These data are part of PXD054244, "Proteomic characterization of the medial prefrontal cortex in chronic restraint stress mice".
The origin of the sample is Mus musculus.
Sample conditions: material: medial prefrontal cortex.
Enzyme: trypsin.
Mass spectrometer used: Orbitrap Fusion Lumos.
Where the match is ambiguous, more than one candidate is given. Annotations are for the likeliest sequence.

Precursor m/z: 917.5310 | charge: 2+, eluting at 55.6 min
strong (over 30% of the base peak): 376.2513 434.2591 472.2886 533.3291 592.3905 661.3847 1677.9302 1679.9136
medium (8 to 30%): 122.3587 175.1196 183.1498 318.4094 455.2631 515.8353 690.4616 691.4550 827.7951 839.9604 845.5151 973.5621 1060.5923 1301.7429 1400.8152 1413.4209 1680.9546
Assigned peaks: 175.1196: y1 +R | 472.2886: y4 +PLS | 1060.5923: y9 | 1301.7429: y11 +QL | 1400.8152: y12 +V | 434.2591: b1 +(tmtpro)-E | 533.3291: b2 +V | 661.3847: b3 +Q | 845.5151: b5 +LA | 973.5621: b6 +Q | 455.2631: y4-NH3
Best candidate: (tmtpro)-EVQLAQIFEPLSR
Match confidence: near certain
Chemical formula: C77[13C]7H137N19[15N]2O24; Calculated mass: 1833.0321 Da; Precursor error: +8.4 ppm; Matched intensity: 46%; Bonds covered: 8 of 12; Species: Mus musculus; Measured neutral mass: 1833.047 Da